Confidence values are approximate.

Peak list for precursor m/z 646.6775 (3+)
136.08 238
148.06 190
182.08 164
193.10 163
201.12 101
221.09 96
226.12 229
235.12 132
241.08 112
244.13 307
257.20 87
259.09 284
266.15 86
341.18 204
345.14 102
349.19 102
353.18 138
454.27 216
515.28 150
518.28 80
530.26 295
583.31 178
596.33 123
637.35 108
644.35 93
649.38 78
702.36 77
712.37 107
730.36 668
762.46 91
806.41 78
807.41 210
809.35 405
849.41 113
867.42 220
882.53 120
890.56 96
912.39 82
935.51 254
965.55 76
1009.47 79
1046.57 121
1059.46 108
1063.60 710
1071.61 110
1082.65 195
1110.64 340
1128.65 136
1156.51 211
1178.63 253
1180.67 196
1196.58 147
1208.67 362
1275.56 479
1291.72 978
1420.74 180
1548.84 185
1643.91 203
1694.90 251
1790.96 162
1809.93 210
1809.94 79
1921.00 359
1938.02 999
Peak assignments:
y1: 148.06
b2-H2O: 226.12
b2: 244.13
y2-H2O: 259.09
internal PDK: 341.18
internal PDKL: 454.27
b5: 515.28
y4: 518.28
internal PDKLE: 583.31
b13-NH3 2+: 702.36
y12 2+: 712.37
y6: 730.36
y7-H2O: 849.41
y7: 867.42
b10: 1071.61
a11: 1180.67
y10: 1196.58
b11: 1208.67
b13: 1420.74
b14: 1548.84
b15-H2O: 1643.91
y15: 1694.90
b16: 1790.96
y16: 1809.93
precursor: 1938.02
Ranking:
1. KDTGIKVTVEHPDKLEE (confidence 99%)
Precursor mass error: +0.1 ppm
Share of listed intensity explained: 44%
Bonds covered: 9 of 16
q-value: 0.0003

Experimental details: Source organism: Homo sapiens. Conditions of this sample: strain: HEK 293T cells (expression host); material: purified recombinant Sgk3 protein; extract: GluC digest. The proteins had been digested by Glu-C. The mass spectrometer used for acquisition was Q Exactive. Processing: isotope clusters collapsed and converted to charge 1; other peaks left as measured.